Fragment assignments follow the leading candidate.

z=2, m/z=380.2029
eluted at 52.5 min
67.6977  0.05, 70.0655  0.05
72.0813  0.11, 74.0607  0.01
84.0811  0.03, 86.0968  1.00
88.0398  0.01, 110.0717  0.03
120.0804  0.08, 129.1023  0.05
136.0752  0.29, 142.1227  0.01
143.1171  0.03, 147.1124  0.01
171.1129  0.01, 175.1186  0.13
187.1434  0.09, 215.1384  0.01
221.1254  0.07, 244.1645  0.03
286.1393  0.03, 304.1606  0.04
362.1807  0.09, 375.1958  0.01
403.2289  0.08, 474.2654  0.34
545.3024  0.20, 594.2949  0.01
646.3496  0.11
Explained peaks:
175.1186,y1+
304.1606,y2+
403.2289,y3+
474.2654,y4+
286.1393,b3+
88.0398,a1+
143.1171,int(GL-CO)
171.1129,int(GL)
72.0813,immonium V
86.0968,immonium L/I
Assignment: DGLAVER
Conf.: 65%
Precursor neutral mass: 758.391 Da

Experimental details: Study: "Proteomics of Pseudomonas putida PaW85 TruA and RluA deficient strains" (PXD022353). The sample originates from Pseudomonas putida KT2440. Proteolytic enzyme: trypsin. Measured on LTQ Orbitrap XL.